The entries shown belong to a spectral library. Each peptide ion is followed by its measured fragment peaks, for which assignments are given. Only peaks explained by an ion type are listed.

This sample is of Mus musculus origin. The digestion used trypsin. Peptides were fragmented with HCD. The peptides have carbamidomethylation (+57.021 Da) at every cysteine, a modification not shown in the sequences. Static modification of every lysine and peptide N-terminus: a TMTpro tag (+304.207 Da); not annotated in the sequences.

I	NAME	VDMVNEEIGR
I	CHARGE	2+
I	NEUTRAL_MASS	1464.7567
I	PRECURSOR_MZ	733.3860
158.092,18 "y1-NH3" / 175.119,38 "y1" / 215.114,8 "y2-NH3" / 232.141,10 "y2" / 305.213,21 "tag ion" / 345.224,28 "y3" / 376.288,11 "a1" / 404.283,28 "b1"
474.268,17 "y4" / 519.311,37 "b2" / 650.350,18 "b3" / 717.352,7 "y6" / 724.377,11 "parent-H2O^2" / 749.422,20 "b4" / 816.423,15 "y7" / 863.456,20 "b5"
947.460,100 "y8" / 992.505,16 "b6" / 1062.485,36 "y9" / 1121.542,27 "b7" / 1234.616,10 "b8" / 1291.643,12 "b9"
Reliability: 0.99

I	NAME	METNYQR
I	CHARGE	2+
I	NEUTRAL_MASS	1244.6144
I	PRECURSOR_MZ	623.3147
136.076,99 "imm Y" / 158.093,12 "y1-NH3" / 175.119,100 "y1" / 286.151,25 "y2-NH3" / 305.213,28 "tag ion" / 436.255,45 "b1" / 565.298,49 "b2" / 580.283,11 "y4"
614.312,17 "parent-H2O^2" / 614.805,61 "parent-NH3^2" / 666.345,18 "b3" / 681.330,59 "y5" / 780.388,86 "b4" / 810.372,35 "y6" / 915.457,16 "a5" / 943.451,46 "b5"
1071.512,31 "b6"
Reliability: 0.99

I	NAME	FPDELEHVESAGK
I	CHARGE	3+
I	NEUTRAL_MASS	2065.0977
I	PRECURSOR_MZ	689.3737
120.081,3 "imm F" / 209.140,8 "HV-CO internal" / 213.087,3 "PD internal" / 237.135,8 "HV internal" / 239.114,2 "EH-CO internal" / 249.098,4 "EH-H2O internal" / 267.109,7 "EH internal" / 305.214,8 "tag ion"
342.130,4 "PDE internal" / 348.166,5 "EHV-H2O internal" / 366.178,5 "EHV internal" / 424.288,6 "a1" / 451.320,17 "y1" / 452.283,34 "b1" / 508.342,40 "y2" / 516.294,15 "y7^2"
577.795,3 "b7-H2O^2" / 579.379,27 "y3" / 584.257,3 "PDELE internal" / 586.799,73 "b7^2" / 636.334,22 "b8^2" / 664.362,19 "b3" / 666.411,54 "y4" / 683.369,3 "parent-H2O^3"
683.705,7 "parent-NH3^3" / 700.855,25 "b9^2" / 721.315,3 "PDELEH internal" / 735.364,9 "b10-H2O^2" / 735.866,9 "b10-H2O^2 isotope" / 744.371,9 "b10^2" / 744.872,10 "b10^2 isotope" / 765.413,3 "a4"
770.884,8 "b11-H2O^2" / 777.443,14 "y5-H2O" / 779.890,3 "b11^2" / 780.391,3 "b11^2 isotope" / 793.405,36 "b4" / 795.454,82 "y5" / 807.919,8 "y12^2" / 808.417,8 "y12^2 isotope"
878.493,3 "a5" / 894.522,35 "y6" / 906.490,19 "b5" / 1007.536,6 "a6" / 1031.582,7 "y7" / 1035.532,100 "b6" / 1172.590,3 "b7"
Reliability: 0.99

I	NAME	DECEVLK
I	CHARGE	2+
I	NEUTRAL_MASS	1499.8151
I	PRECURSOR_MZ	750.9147
305.214,13 "tag ion" / 420.242,44 "b1" / 451.321,69 "y1" / 521.290,5 "a2" / 549.285,21 "b2" / 564.405,55 "y2" / 663.474,29 "y3" / 681.321,7 "a3"
709.316,19 "b3" / 741.911,30 "parent-H2O^2" / 742.403,6 "parent-NH3^2" / 774.507,3 "y4-H2O" / 792.516,14 "y4" / 810.364,14 "a4" / 838.359,79 "b4" / 909.432,17 "a5"
937.427,100 "b5" / 952.547,26 "y5" / 1022.517,7 "a6" / 1050.511,92 "b6" / 1063.581,8 "y6-H2O" / 1081.590,44 "y6"
Reliability: 0.99

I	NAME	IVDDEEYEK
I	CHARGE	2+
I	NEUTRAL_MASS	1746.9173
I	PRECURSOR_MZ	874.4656
305.214,47 "tag ion" / 390.303,40 "a1" / 418.298,100 "b1" / 451.320,80 "y1" / 489.373,5 "a2" / 517.367,35 "b2" / 562.352,5 "y2-H2O" / 580.362,36 "y2"
632.394,63 "b3" / 743.425,58 "y3" / 747.420,78 "b4" / 848.468,7 "a5" / 854.457,8 "y4-H2O" / 865.461,35 "parent-H2O^2" / 872.468,27 "y4" / 876.462,37 "b5"
977.513,11 "a6" / 983.500,9 "y5-H2O" / 1001.509,58 "y5" / 1005.505,67 "b6" / 1098.523,5 "y6-H2O" / 1116.538,66 "y6" / 1140.572,11 "a7" / 1168.568,46 "b7"
1231.565,52 "y7" / 1269.617,7 "a8" / 1297.612,72 "b8" / 1312.629,4 "y8-H2O" / 1330.635,76 "y8"
Reliability: 0.99